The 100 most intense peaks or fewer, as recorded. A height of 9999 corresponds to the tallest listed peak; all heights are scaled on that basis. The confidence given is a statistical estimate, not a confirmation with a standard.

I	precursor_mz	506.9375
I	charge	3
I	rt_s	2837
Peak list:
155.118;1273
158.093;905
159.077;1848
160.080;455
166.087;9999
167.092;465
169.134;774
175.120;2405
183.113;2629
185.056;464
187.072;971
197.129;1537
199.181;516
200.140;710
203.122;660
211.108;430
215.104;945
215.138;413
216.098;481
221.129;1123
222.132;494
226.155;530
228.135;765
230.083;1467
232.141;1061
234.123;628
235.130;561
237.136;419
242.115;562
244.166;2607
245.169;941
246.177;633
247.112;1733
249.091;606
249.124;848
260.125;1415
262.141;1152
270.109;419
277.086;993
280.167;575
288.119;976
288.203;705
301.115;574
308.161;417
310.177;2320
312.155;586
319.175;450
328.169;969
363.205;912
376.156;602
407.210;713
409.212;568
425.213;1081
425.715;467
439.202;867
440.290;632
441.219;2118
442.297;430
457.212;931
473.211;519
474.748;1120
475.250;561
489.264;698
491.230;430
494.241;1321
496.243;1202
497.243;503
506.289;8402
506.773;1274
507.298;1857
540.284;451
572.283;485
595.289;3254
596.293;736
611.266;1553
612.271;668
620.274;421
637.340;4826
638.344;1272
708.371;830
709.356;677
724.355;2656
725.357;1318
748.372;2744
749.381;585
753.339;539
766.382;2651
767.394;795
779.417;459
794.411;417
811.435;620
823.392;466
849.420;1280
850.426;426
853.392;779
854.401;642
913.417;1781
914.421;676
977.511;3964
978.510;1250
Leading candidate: LNDAKPTAITSTMR (0.99)
PTMs: none
Chemical formula: C63H111N19O22S
Intensity explained: 21%
Backbone bonds with an ion: 8 of 13
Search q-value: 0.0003
Source protein: Eukaryotic translation initiation factor 6 (733105, Q1HQ59)
Order not fixed by the main ion series: L1-N2, D3-K5, P6-T7, T12-M13
Peaks accounted for:
- y12-H2O²⁺, 637.340
- y9, 977.511
- y5, 595.289
- y1, 175.120
- y4, 494.241
- y9 M+1, 978.510
- y1-NH3, 158.093
- y6, 708.371
- b2, 228.135
- y5 M+1, 596.293
- y3, 407.210
- a2, 200.140
- y9²⁺, 489.264
- b8, 811.435
- int. NDA, 301.115
- y7, 779.417
- b2-NH3, 211.108
- b8-NH3, 794.411
Probably co-isolated: VM(ox)EPVMYK (2+), giving b2 247.112, y2 310.177, b3 376.156, y3 441.219, b4 473.211, y4 540.284, y6 766.382, y7 913.417

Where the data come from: In terms of species, the sample is from Bombyx mori. Conditions of this sample: material: whole animal; time: pupa, day 3 post-pupation; stage: pupa. Protein digestion was performed with trypsin. MS/MS on Orbitrap Exploris 480, fragmentation by HCD.